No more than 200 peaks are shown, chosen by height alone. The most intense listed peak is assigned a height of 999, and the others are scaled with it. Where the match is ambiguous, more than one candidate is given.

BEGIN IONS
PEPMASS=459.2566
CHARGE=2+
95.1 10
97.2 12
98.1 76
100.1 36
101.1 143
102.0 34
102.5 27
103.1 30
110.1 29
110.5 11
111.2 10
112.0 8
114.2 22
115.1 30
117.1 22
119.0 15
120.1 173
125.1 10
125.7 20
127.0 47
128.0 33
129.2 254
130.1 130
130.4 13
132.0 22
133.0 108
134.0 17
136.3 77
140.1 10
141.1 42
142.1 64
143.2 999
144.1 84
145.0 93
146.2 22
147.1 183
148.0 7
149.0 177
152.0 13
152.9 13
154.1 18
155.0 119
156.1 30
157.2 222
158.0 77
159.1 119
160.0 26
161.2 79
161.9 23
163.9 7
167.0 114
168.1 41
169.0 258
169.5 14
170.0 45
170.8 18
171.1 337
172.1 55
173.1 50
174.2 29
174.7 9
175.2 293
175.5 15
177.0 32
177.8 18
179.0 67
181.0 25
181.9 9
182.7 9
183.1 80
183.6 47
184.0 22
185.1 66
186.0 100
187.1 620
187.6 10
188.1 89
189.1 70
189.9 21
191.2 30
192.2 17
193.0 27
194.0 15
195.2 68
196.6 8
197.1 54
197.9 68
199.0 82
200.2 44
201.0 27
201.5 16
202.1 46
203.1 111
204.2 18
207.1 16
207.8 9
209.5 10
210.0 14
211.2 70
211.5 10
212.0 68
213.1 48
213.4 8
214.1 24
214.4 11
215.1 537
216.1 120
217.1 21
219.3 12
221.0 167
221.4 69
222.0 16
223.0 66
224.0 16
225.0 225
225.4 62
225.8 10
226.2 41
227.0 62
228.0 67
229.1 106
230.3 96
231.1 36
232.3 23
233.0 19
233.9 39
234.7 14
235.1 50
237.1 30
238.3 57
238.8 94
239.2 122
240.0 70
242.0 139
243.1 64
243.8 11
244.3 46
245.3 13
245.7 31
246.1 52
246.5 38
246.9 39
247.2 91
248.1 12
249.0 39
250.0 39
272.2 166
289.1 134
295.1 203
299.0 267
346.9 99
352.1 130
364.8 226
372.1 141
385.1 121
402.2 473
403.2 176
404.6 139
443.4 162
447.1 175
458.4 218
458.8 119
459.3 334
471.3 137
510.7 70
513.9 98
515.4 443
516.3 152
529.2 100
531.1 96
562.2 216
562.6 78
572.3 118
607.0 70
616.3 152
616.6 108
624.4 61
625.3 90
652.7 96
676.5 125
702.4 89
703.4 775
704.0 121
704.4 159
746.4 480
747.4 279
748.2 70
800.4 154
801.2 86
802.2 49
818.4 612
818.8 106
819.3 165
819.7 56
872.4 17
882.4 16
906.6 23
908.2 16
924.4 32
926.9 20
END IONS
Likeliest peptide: VDSTILNR
Probability correct: 0.99
Modified residues: none | Calculated mass: 916.4978 Da | Backbone bonds with an ion: 7 of 7 | Neutral mass: 916.499 Da | Order taken from the database: none
Assignments: 175.2 (y1), 289.1 (y2), 402.2 (y3), 515.4 (y4), 616.3 (y5), 703.4 (y6), 818.4 (y7), 215.1 (b2), 272.2 (y2-NH3), 800.4 (y7-H2O), 197.1 (b2-H2O), 385.1 (b4-H2O), 187.1 (a2)

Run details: The specimen is from Arabidopsis thaliana. Experimental condition: material: seedlings (2-week-old); extract: anti-GFP immunoprecipitate. The digest was prepared with trypsin. Tandem mass spectra were obtained on Orbitrap Fusion. Expect fragment mass errors of up to 0.5 m/z.